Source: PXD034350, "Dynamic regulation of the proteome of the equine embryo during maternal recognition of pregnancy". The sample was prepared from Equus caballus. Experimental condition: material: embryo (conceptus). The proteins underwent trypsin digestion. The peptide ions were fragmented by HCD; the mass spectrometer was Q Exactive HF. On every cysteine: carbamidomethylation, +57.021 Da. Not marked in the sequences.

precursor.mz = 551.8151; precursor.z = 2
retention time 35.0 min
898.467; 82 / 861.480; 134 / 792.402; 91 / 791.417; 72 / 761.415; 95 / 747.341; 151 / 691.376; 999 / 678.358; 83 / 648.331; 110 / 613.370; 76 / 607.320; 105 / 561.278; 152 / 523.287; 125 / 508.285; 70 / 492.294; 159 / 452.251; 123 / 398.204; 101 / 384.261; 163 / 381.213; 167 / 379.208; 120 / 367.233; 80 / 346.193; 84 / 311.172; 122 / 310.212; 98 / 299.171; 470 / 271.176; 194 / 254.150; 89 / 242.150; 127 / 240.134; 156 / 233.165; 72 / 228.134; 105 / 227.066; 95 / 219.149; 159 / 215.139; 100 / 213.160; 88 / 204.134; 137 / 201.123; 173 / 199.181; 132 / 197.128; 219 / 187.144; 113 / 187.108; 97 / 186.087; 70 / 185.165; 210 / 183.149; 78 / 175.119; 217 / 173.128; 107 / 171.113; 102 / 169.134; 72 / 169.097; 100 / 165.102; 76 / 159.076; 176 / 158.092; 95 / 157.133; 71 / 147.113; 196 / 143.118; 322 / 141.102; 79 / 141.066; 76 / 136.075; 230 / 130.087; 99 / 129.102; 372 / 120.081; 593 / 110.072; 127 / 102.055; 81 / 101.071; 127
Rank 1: GALGIPAAASFK [0.99]
Error: -2.4 ppm
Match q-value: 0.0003
Measured neutral mass: 1101.616 Da
Matched peaks:
898.467; 82 "?" / 861.480; 134 "y9" / 792.402; 91 "?" / 791.417; 72 "?" / 761.415; 95 "?" / 747.341; 151 "?" / 691.376; 999 "y7" / 678.358; 83 "?" / 648.331; 110 "?" / 613.370; 76 "?" / 607.320; 105 "?" / 561.278; 152 "?" / 523.287; 125 "y5" / 508.285; 70 "?" / 492.294; 159 "?" / 452.251; 123 "y4" / 398.204; 101 "int PAAAS" / 384.261; 163 "?" / 381.213; 167 "y3" / 379.208; 120 "?" / 367.233; 80 "?" / 346.193; 84 "y7++" / 311.172; 122 "int PAAA" / 310.212; 98 "?" / 299.171; 470 "b4" / 271.176; 194 "a4" / 254.150; 89 "?" / 242.150; 127 "b3" / 240.134; 156 "int PAA" / 233.165; 72 "?" / 228.134; 105 "?" / 227.066; 95 "?" / 219.149; 159 "?" / 215.139; 100 "?" / 213.160; 88 "?" / 204.134; 137 "?" / 201.123; 173 "?" / 199.181; 132 "?" / 197.128; 219 "?" / 187.144; 113 "?" / 187.108; 97 "?" / 186.087; 70 "?" / 185.165; 210 "?" / 183.149; 78 "?" / 175.119; 217 "?" / 173.128; 107 "?" / 171.113; 102 "?" / 169.134; 72 "?" / 169.097; 100 "?" / 165.102; 76 "?" / 159.076; 176 "?" / 158.092; 95 "?" / 157.133; 71 "?" / 147.113; 196 "y1" / 143.118; 322 "?" / 141.102; 79 "?" / 141.066; 76 "?" / 136.075; 230 "?" / 130.087; 99 "y1-NH3" / 129.102; 372 "y1-H2O" / 120.081; 593 "immonium F" / 110.072; 127 "?" / 102.055; 81 "?" / 101.071; 127 "a2"